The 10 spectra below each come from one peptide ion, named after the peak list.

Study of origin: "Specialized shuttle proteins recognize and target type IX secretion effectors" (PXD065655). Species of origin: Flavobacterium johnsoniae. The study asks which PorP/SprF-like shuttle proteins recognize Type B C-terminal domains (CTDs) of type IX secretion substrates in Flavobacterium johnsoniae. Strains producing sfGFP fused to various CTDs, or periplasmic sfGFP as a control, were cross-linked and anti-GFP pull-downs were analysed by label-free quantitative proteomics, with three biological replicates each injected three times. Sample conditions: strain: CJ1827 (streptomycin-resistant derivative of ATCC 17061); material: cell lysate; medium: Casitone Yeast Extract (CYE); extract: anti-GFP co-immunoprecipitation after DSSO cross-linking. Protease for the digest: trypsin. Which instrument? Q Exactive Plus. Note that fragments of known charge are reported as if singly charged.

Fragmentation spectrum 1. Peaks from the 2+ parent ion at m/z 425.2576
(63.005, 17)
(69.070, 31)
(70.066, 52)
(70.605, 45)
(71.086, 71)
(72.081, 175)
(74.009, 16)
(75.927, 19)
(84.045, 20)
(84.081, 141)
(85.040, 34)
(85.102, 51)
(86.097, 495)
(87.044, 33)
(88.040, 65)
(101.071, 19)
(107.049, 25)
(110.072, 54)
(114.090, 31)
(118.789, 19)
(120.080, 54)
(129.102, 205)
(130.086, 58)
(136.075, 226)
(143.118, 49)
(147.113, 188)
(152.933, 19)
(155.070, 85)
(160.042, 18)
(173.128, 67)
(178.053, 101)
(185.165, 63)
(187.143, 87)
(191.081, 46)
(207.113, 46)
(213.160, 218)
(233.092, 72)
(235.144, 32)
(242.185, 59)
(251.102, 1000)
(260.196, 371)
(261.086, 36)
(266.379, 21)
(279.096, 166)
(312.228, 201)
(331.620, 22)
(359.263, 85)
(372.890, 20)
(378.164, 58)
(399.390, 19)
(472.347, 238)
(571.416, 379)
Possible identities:
- DYVLVLK	secure
Calculated monoisotopic mass: 848.5008 Da | Matched intensity: 77% | Residues the ladder does not order: D1-Y2
Marked peaks:
147.113,y_1
260.196,y_2
359.263,y_3
472.347,y_4
571.416,y_5
279.096,b_2
378.164,b_3
129.102,y_1-H2O
130.086,y_1-NH3
242.185,y_2-H2O
261.086,b_2-H2O
88.040,a_1
251.102,a_2
185.165,int VL-CO
213.160,int VL
312.228,int VLV
72.081,V immonium
84.081,K-NH3 immonium
86.097,L/I immonium
136.075,Y immonium

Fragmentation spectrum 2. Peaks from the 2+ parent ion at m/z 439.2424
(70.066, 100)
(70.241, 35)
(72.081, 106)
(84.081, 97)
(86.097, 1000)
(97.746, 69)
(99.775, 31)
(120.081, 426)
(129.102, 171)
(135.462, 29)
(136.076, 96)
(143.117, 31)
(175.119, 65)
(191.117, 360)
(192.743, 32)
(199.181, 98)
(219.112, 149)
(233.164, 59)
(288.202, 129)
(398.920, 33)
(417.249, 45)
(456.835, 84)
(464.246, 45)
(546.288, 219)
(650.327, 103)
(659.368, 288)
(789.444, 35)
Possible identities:
- AFIEEIR	secure
Calculated monoisotopic mass: 876.4705 Da | Matched intensity: 68% | Residues the ladder does not order: A1-F2
Marked peaks:
175.119,y_1
288.202,y_2
417.249,y_3
546.288,y_4
659.368,y_5
219.112,b_2
191.117,a_2
86.097,L/I immonium
120.081,F immonium

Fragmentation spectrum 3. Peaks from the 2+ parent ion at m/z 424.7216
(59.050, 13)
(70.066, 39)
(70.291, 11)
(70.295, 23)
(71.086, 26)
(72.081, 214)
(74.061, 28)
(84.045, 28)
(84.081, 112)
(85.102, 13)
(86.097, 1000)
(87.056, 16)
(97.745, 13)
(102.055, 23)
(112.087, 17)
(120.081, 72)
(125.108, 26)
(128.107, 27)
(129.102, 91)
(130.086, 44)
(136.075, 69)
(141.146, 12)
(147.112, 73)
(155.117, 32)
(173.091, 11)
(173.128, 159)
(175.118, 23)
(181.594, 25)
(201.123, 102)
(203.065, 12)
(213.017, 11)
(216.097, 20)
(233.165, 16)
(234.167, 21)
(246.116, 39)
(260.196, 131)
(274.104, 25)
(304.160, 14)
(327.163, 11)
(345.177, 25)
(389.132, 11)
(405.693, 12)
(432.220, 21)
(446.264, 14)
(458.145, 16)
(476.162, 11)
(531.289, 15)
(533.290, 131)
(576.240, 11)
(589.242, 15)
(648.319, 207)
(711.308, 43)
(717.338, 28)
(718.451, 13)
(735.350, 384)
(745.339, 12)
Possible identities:
- LSDSGELK	secure
Calculated monoisotopic mass: 847.4287 Da | Matched intensity: 72% | Residues the ladder does not order: G5-E6
Marked peaks:
147.112,y_1
260.196,y_2
446.264,y_4
533.290,y_5
648.319,y_6
735.350,y_7
201.123,b_2
589.242,b_6
129.102,y_1-H2O
130.086,y_1-NH3
717.338,y_7-H2O
173.128,a_2
203.065,int SD
274.104,int SGE
389.132,int DSGE
84.045,E-H2O immonium
84.081,K-NH3 immonium
86.097,L/I immonium
102.055,E immonium

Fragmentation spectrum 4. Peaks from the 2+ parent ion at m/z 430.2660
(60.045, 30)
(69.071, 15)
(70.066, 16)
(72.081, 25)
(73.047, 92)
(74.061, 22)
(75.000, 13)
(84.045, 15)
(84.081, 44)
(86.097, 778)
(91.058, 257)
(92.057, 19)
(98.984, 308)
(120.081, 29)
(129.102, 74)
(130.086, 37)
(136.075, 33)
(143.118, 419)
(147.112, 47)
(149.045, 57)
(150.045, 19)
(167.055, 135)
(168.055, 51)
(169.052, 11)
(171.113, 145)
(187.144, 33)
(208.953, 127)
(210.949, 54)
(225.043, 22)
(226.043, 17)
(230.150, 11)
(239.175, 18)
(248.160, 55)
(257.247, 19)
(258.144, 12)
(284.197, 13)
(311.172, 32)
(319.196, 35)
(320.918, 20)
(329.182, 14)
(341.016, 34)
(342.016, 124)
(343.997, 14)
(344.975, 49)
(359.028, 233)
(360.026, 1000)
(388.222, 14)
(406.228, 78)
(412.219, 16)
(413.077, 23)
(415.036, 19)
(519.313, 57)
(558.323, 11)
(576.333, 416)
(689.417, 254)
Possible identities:
- GLIGLSATK	secure
Calculated monoisotopic mass: 858.5175 Da | Matched intensity: 47% | Residues the ladder does not order: G1-L2
Marked peaks:
147.112,y_1
248.160,y_2
319.196,y_3
406.228,y_4
519.313,y_5
576.333,y_6
689.417,y_7
171.113,b_2
284.197,b_3
129.102,y_1-H2O
130.086,y_1-NH3
230.150,y_2-H2O
388.222,y_4-H2O
558.323,y_6-H2O
143.118,a_2
258.144,int GLS
329.182,int GLSA
60.045,S immonium
74.061,T immonium
84.081,K-NH3 immonium
86.097,L/I immonium

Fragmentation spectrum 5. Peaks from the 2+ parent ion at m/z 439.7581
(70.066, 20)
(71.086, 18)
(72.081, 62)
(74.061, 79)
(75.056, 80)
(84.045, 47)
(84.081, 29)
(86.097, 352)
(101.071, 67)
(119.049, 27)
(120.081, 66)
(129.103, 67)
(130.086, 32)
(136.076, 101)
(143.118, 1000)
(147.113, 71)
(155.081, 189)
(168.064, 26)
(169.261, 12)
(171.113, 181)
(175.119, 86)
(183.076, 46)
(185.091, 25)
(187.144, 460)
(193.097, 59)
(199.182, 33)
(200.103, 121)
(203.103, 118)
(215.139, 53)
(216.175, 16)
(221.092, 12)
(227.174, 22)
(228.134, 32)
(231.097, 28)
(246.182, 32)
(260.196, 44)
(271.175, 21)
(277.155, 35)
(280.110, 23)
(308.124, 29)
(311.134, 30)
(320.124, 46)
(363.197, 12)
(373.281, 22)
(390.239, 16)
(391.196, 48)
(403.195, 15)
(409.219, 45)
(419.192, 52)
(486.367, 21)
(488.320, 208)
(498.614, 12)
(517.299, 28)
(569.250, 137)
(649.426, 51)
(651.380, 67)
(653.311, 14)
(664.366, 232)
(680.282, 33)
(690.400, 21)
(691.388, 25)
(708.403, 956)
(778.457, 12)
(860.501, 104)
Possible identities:
- GIGYSLLR	probable
Calculated monoisotopic mass: 877.5022 Da | Matched intensity: 53% | Residues the ladder does not order: G1-I2, S5-L7
Marked peaks:
175.119,y_1
488.320,y_4
651.380,y_5
708.403,y_6
171.113,b_2
228.134,b_3
391.196,b_4
271.175,y_2-NH3
143.118,a_2
193.097,int GY-CO
199.182,int LL-CO
221.092,int GY
227.174,int LL
308.124,int GYS
86.097,L/I immonium
136.076,Y immonium

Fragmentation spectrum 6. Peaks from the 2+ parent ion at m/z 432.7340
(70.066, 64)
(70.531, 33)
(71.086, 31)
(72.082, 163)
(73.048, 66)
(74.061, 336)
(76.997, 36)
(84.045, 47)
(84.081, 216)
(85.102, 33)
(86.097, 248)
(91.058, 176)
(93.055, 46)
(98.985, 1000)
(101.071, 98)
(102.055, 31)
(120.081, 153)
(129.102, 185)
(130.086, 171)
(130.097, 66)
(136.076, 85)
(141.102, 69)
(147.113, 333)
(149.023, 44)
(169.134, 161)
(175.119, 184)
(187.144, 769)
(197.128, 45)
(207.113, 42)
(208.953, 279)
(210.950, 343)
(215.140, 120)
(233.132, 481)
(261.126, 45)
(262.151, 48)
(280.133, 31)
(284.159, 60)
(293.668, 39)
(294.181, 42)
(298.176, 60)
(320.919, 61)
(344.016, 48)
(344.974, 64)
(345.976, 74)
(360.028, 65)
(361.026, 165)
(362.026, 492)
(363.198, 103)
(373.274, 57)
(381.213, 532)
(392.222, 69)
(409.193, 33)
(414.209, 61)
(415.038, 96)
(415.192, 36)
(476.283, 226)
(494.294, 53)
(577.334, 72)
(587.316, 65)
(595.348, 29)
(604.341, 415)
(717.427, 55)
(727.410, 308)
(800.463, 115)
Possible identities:
- M[Oxidation]IQITSR	secure
Calculated monoisotopic mass: 863.4535 Da | Matched intensity: 25% | Residues the ladder does not order: none
Marked peaks:
175.119,y_1
262.151,y_2
363.198,y_3
476.283,y_4
604.341,y_5
717.427,y_6
261.126,b_2
587.316,y_5-NH3
293.668,y_5-H2O 2+
197.128,b_2-CH4SO
233.132,a_2
74.061,T immonium
84.045,Q-NH3 immonium
86.097,L/I immonium
101.071,Q immonium

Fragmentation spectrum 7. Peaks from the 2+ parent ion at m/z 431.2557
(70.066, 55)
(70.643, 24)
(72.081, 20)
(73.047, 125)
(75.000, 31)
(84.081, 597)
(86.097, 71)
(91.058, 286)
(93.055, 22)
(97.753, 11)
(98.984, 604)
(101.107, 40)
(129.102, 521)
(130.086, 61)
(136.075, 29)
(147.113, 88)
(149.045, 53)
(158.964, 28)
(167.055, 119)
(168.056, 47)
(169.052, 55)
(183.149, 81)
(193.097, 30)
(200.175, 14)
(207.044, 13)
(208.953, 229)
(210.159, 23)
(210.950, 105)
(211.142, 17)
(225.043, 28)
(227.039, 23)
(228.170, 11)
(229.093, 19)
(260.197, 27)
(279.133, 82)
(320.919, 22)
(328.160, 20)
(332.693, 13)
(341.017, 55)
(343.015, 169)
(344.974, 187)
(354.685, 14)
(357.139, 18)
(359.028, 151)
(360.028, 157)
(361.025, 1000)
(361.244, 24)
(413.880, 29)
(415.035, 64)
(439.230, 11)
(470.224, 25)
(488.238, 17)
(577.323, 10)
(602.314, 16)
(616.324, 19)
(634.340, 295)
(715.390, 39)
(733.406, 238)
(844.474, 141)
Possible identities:
- KVGSETIK	secure
Calculated monoisotopic mass: 860.4967 Da | Matched intensity: 33% | Residues the ladder does not order: S4-E5
Marked peaks:
147.113,y_1
260.197,y_2
361.244,y_3
577.323,y_5
634.340,y_6
733.406,y_7
228.170,b_2
602.314,b_6
129.102,y_1-H2O
130.086,y_1-NH3
616.324,y_6-H2O
210.159,b_2-H2O
211.142,b_2-NH3
101.107,a_1
200.175,a_2
72.081,V immonium
84.081,K-NH3 immonium
86.097,L/I immonium

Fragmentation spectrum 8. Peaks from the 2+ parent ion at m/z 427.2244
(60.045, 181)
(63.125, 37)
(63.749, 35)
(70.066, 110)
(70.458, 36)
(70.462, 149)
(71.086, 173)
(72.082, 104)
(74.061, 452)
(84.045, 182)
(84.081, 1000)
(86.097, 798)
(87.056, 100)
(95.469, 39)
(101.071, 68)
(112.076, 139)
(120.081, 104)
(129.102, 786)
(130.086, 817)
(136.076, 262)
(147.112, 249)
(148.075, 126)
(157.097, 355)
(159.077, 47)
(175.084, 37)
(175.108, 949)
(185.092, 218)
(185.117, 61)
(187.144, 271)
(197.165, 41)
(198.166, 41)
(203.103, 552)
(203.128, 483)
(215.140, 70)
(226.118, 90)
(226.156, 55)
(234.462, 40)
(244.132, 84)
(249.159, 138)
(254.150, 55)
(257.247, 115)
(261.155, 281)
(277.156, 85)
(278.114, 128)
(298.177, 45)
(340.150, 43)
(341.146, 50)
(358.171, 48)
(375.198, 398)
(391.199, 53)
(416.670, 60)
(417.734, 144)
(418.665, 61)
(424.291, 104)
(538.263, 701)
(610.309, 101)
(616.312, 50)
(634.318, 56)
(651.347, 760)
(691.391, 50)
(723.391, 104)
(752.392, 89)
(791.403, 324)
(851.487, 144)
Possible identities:
- TTLYNNK	secure
Calculated monoisotopic mass: 852.4341 Da | Matched intensity: 69% | Residues the ladder does not order: none
Marked peaks:
147.112,y_1
261.155,y_2
375.198,y_3
538.263,y_4
651.347,y_5
752.392,y_6
203.103,b_2
129.102,y_1-H2O
130.086,y_1-NH3
244.132,y_2-NH3
358.171,y_3-NH3
634.318,y_5-NH3
185.092,b_2-H2O
298.177,b_3-H2O
74.061,a_1
175.108,a_2
187.144,int TL-CO
215.140,int TL
249.159,int LY-CO
277.156,int LY
278.114,int YN
391.199,int LYN
84.081,K-NH3 immonium
86.097,L/I immonium
87.056,N immonium
136.076,Y immonium

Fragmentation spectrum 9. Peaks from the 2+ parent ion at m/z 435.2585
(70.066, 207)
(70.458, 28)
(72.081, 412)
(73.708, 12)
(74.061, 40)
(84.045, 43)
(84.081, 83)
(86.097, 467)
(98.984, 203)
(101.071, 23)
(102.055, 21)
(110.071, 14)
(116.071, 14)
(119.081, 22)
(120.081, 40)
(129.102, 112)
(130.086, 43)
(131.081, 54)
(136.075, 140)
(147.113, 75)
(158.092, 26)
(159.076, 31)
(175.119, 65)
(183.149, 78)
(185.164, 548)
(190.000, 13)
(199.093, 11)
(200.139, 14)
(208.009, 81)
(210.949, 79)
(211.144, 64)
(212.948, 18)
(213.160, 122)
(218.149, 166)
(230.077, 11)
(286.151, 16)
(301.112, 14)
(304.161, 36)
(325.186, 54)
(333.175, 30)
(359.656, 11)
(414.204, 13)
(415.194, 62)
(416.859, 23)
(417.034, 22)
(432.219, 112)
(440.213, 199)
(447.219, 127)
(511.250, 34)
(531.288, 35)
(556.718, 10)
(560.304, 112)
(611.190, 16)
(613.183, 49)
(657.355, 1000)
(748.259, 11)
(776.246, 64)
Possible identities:
- VIPLNDAK	secure
Calculated monoisotopic mass: 868.5018 Da | Matched intensity: 73% | Residues the ladder does not order: V1-I2
Marked peaks:
147.113,y_1
218.149,y_2
333.175,y_3
447.219,y_4
560.304,y_5
657.355,y_6
213.160,b_2
129.102,y_1-H2O
130.086,y_1-NH3
200.139,y_2-H2O
185.164,a_2
183.149,int IP-CO
211.144,int IP
230.077,int ND
301.112,int NDA
325.186,int PLN
440.213,int PLND
511.250,int PLNDA
70.066,P immonium
72.081,V immonium
84.081,K-NH3 immonium
86.097,L/I immonium

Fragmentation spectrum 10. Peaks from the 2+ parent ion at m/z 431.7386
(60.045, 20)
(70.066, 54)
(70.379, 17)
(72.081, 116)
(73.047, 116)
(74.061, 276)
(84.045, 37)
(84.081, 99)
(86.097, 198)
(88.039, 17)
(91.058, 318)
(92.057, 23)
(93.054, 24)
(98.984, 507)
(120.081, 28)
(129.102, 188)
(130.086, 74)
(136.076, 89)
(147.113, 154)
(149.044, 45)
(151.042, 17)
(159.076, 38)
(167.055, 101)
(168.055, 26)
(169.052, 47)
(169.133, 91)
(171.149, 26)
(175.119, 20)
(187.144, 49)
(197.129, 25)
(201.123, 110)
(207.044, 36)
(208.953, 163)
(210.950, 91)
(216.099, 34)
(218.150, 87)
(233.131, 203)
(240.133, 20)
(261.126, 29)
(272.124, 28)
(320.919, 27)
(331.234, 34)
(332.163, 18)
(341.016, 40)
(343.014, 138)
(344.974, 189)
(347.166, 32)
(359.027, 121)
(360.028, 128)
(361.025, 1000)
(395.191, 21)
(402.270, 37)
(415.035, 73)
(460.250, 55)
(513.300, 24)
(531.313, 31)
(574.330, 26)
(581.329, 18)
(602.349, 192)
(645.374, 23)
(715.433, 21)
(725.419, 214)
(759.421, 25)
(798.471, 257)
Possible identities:
- M[Oxidation]LAEALAK	secure
Calculated monoisotopic mass: 861.4630 Da | Matched intensity: 25% | Residues the ladder does not order: none
Marked peaks:
147.113,y_1
218.150,y_2
331.234,y_3
402.270,y_4
531.313,y_5
602.349,y_6
715.433,y_7
261.126,b_2
332.163,b_3
129.102,y_1-H2O
130.086,y_1-NH3
201.123,y_2-NH3
513.300,y_5-H2O
197.129,b_2-CH4SO
581.329,b_6-CH4SO
233.131,a_2
84.045,E-H2O immonium
84.081,K-NH3 immonium
86.097,L/I immonium